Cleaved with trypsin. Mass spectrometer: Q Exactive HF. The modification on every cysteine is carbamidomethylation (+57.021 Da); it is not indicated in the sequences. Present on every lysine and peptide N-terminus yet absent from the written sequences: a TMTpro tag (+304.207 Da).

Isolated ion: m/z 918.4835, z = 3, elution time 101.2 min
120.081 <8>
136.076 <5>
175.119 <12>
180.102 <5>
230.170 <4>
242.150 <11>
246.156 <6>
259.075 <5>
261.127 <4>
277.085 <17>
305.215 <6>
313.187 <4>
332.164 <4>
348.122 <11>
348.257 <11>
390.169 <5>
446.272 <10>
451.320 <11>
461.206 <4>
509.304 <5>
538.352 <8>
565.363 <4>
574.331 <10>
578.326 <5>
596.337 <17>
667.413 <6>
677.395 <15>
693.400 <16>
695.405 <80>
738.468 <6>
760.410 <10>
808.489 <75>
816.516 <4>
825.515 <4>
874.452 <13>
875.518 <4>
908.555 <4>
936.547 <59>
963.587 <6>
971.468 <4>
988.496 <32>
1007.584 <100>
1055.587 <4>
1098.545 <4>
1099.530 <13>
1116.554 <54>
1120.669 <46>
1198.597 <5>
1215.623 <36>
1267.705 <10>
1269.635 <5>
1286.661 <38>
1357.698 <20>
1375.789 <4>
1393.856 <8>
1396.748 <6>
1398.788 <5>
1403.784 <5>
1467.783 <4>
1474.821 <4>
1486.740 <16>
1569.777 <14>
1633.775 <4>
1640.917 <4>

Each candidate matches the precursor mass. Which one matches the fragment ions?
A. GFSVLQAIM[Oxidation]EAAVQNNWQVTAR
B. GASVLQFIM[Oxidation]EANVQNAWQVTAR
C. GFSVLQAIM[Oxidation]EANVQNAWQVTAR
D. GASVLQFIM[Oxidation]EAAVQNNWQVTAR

Candidate A. How many b and y ions does each candidate match? 23 for A, 14 for B, 19 for C and 18 for D.

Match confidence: 99%
Marked peaks: b7 (1007.58), b4 (695.41), b5 (808.49), b6 (936.55), y9 (1116.55), b8 (1120.67), y11 (1286.66), y10 (1215.62), y8 (988.50), y12 (1357.70), internal M[Oxidation]E (277.09), b3 (596.34), y13 (1486.74), b4-H2O (677.40), y14-CH4SO (1569.78), y7 (874.45), y9-NH3 (1099.53), y1 (175.12), internal LQ (242.15), internal M[Oxidation]EA (348.12), b9 (1267.71), y6 (760.41), y5 (574.33), y4 (446.27), F immonium (120.08), y2 (246.16), a4 (667.41), b10 (1396.75), cleaved tag (305.22), y11-NH3 (1269.64), internal IM[Oxidation]E (390.17), b3-H2O (578.33), b2 (509.30), b11-CH4SO (1403.78), internal M[Oxidation]E-H2O (259.08), y10-NH3 (1198.60), internal AIM[Oxidation] (332.16), internal AIM[Oxidation]E (461.21), a6 (908.56), b12-CH4SO (1474.82), y9-H2O (1098.55), y8-NH3 (971.47), y14 (1633.78), internal IM[Oxidation] (261.13), internal LQA (313.19), b11 (1467.78)